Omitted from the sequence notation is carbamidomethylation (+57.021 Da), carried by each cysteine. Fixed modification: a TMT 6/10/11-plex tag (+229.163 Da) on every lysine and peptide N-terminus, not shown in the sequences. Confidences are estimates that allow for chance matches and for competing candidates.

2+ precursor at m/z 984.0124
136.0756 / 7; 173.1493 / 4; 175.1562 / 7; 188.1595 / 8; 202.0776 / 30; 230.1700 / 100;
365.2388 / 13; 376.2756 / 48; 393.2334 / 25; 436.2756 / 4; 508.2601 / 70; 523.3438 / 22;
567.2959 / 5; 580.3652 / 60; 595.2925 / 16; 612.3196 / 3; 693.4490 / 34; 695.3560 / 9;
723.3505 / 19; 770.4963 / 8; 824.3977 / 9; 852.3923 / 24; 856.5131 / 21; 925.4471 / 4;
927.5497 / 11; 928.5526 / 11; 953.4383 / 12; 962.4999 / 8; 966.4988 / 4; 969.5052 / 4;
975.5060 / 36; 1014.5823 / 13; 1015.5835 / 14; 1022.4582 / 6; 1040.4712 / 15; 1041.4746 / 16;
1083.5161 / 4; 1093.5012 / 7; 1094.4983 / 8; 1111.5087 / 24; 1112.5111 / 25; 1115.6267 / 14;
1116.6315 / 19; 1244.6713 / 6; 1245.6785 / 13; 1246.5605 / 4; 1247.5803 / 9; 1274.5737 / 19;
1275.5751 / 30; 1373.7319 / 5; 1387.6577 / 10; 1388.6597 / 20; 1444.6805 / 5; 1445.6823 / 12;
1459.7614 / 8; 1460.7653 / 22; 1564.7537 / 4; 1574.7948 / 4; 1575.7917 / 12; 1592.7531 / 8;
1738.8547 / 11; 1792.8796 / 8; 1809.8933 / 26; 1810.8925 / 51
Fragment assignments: 230.17 [intact tag], 508.26 [b(2)], 580.37 [y(3)], 376.28 [y(1)], 975.51 [p-NH3²⁺], 693.45 [y(4)], 1275.58 [b(9) 13C], 1112.51 [b(8) 13C], 393.23 [b(1)], 852.39 [b(5)], 1111.51 [b(8)], 523.34 [y(2)], 856.51 [y(5)], 1274.57 [b(9)], 723.35 [b(4)], 1116.63 [y(8) 13C], 1041.47 [b(7) 13C], 595.29 [b(3)], 1040.47 [b(7)], 1115.63 [y(8)], 1015.58 [y(7) 13C], 365.24 [a(1)], 1014.58 [y(7)], 953.44 [b(6)], 928.55 [y(6) 13C], 927.55 [y(6)], 1387.66 [b(10)], 695.36 [a(4)], 824.40 [a(5)], 1459.76 [y(11)], 1094.50 [b(8)-H2O 13C], 136.08 [immonium Y], 1093.50 [b(8)-H2O], 1022.46 [b(7)-H2O], 1244.67 [y(9)], 1444.68 [b(11)], 567.30 [a(3)], 1083.52 [a(8)], 925.45 [a(6)], 1574.79 [y(12)]
Proposed peptide: YDSQETSAYLGFK [almost certain, 99%]
Chemical formula: C84[13C]8H137N17[15N]2O28 | Bond coverage: 12 of 12

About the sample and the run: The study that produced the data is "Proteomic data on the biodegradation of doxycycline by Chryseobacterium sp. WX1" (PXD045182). Organism of origin: Chryseobacterium sp. P567. Sample conditions: strain: WX1; material: cells; time: 24 h; medium: doxycycline degradation medium. Digestion enzyme: trypsin. The mass spectrometer used was Orbitrap Exploris 480, with HCD as the fragmentation method.